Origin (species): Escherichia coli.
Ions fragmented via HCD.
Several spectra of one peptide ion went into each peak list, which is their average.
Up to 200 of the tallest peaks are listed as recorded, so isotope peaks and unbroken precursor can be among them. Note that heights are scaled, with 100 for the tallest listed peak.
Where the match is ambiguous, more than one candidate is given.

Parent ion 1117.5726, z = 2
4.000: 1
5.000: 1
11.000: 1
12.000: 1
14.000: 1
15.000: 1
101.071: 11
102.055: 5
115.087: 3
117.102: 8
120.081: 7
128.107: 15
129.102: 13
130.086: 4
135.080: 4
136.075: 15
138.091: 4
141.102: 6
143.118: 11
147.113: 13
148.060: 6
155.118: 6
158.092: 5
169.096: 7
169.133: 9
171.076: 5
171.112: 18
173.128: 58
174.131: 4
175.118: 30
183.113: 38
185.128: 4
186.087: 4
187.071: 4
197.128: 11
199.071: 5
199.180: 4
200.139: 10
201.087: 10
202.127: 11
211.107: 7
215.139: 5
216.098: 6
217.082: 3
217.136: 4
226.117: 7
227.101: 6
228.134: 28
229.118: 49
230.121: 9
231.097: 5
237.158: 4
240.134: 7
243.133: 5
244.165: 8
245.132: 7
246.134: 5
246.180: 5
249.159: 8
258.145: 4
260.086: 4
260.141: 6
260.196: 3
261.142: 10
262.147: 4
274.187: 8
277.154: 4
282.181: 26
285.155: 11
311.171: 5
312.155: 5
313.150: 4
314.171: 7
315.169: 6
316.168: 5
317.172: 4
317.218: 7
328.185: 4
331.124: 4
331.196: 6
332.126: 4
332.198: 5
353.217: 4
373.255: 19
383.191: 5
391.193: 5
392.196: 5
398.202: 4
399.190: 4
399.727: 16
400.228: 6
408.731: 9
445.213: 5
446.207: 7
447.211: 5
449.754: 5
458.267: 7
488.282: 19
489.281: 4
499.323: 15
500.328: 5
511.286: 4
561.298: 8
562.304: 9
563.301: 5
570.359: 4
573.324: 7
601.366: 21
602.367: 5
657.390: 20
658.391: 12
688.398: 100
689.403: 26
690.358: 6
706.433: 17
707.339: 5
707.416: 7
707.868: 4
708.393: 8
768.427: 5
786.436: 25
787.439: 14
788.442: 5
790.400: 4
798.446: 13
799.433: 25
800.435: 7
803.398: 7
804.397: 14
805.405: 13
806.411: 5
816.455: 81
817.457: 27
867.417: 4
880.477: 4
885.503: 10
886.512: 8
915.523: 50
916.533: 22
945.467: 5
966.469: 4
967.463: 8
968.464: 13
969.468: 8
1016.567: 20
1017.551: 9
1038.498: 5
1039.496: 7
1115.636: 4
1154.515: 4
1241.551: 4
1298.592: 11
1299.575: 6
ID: KMAGQM[+15.9949]GNERVTVQSLDVVR, probability 80%; or KM[+15.9949]AGQMGNERVTVQSLDVVR, probability 20%
The peaks do not settle the modification site.
Protein's organism: Escherichia coli
Matched peaks (top candidate): y1 at 175.12; y2 at 274.19; y3 at 373.26; y4 at 488.28; y5 at 601.37; y6 at 688.40; y7 at 816.46; y8 at 915.52; y9 at 1016.57; y10 at 1115.64; b2 at 260.14; y1-NH3 at 158.09; y7-H2O at 798.45; y7-NH3 at 799.43; internal DVV at 314.17; internal VQS at 315.17; internal LDV at 328.19; Q immonium at 101.07; E immonium at 102.06; y4 iso1 at 489.28; y5 iso1 at 602.37; y6 iso1 at 689.40; y7-NH3 iso1 at 800.44; y7 iso1 at 817.46; y8 iso1 at 916.53